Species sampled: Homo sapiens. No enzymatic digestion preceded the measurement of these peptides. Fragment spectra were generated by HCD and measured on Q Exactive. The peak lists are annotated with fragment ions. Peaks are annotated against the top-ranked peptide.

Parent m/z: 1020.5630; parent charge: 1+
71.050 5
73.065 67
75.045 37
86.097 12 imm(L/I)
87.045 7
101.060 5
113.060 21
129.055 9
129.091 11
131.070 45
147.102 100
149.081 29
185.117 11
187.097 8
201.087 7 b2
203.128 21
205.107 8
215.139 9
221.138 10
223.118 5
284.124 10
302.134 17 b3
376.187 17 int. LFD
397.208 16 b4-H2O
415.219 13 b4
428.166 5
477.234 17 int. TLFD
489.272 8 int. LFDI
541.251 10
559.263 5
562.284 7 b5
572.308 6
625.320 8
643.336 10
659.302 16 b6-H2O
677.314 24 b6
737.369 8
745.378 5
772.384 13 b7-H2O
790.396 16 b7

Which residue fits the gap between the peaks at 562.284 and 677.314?
gap=115.030; residue=aspartate (D); residue mass=115.027

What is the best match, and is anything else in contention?
AETLFDILV
Probability: 99%

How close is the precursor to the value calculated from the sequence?
Error +1.8 ppm vs. calculated m/z 1020.5612.